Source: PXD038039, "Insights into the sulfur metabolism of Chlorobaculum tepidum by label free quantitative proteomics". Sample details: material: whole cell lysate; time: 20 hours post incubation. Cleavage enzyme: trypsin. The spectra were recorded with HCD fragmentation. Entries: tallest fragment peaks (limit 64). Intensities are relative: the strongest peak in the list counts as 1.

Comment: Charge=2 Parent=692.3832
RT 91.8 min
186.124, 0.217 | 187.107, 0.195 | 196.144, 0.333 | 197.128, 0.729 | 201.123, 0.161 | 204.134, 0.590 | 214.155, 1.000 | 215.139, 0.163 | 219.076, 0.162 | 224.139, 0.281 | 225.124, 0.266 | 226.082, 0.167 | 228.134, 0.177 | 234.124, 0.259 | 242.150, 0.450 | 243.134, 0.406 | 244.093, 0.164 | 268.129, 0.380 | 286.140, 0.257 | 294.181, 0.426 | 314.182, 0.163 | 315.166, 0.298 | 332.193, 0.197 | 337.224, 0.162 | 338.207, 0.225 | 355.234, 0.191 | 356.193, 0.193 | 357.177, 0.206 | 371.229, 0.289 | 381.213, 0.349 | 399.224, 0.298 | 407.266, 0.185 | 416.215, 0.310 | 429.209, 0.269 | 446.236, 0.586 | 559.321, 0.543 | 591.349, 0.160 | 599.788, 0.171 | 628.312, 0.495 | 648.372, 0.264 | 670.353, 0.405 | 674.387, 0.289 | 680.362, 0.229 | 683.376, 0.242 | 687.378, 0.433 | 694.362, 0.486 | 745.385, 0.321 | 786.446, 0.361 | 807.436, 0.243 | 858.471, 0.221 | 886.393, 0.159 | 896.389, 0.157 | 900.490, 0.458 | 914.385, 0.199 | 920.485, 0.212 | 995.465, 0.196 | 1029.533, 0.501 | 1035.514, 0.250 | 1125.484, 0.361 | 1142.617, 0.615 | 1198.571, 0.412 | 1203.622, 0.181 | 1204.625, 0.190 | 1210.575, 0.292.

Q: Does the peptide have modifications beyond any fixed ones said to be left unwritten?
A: None to report.

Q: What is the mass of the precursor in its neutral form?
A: The neutral mass is 1382.752 Da, from (m/z − 1.00728) × 2.

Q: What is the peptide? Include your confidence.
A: QLLENVQLNQGK
Confidence: confident, 99%

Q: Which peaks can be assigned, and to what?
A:
204.134: y(2)
332.193: y(3)
446.236: y(4)
559.321: y(5)
687.378: y(6)
786.446: y(7)
900.490: y(8)
1029.533: y(9)
1142.617: y(10)
242.150: b(2)
355.234: b(3)
186.124: y(2)-H2O
187.107: y(2)-NH3
314.182: y(3)-H2O
315.166: y(3)-NH3
429.209: y(4)-NH3
670.353: y(6)-NH3
224.139: b(2)-H2O
225.124: b(2)-NH3
337.224: b(3)-H2O
338.207: b(3)-NH3
680.362: b(6)-NH3
807.436: b(7)-H2O
214.155: a(2)
683.376: prec-H2O^2
215.139: LE-CO internal
226.082: EN-H2O internal
228.134: VQ internal
243.134: LE internal
244.093: EN internal
356.193: QLN internal
357.177: LEN internal

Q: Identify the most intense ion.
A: The ion a(2) accounts for m/z 214.155: the first 2 residues (QL), charge 1+, minus CO.